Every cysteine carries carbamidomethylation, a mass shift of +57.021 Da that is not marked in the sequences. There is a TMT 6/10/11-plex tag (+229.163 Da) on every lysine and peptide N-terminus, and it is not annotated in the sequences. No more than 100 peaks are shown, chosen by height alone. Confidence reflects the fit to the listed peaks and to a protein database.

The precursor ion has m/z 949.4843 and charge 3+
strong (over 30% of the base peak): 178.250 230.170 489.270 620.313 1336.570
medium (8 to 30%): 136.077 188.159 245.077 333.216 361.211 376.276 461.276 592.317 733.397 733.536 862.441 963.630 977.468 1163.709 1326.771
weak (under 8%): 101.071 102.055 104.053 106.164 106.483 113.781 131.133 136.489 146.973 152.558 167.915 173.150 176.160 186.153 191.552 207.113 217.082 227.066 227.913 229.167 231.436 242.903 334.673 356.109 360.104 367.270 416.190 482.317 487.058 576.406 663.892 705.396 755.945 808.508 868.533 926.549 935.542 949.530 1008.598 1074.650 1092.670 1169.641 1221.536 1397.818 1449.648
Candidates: {"MQMLEDEDDLAYAETEKK": "near certain, 99%"}
Modifications: only the fixed ones | Formula: C114[13C]12H203N24[15N]3O42S2 | Theoretical neutral mass: 2845.4334 Da | Explained intensity: 77% | Observed mass: 2845.431 Da
Assigned peaks:
mz,ion
376.276,y1
733.536,y2
367.270,y2 2+
963.630,y4
482.317,y4 2+
1092.670,y5
1163.709,y6
1326.771,y7
663.892,y7 2+
1397.818,y8
755.945,y9 2+
361.211,b1
489.270,b2
620.313,b3
733.397,b4
862.441,b5
977.468,b6
1221.536,b8
1336.570,b9
1449.648,b10
1074.650,y5-H2O
333.216,a1
461.276,a2
592.317,a3
705.396,a4
217.082,int ED-CO
227.066,int ED-H2O
245.077,int ED
360.104,int DED
101.071,immonium Q
102.055,immonium E
104.053,immonium M
136.077,immonium Y
230.170,whole tag
131.133,reporter ion

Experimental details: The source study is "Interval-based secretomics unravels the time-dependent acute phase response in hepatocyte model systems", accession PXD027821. Material from Homo sapiens was analysed. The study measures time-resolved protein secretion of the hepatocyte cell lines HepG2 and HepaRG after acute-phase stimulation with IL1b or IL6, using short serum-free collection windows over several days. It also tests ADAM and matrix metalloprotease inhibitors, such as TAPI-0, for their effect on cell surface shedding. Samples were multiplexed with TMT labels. Secretomes dried, processed by SP3, digested with trypsin/LysC, TMT-labelled, pooled, high-pH reversed-phase fractionated into 8 fractions; nanoLC C18 50 cm, DDA on Q Exactive Plus or Orbitrap Fusion Lumos. Sample conditions: material: secretome (cell culture supernatant). Digestion enzyme: trypsin.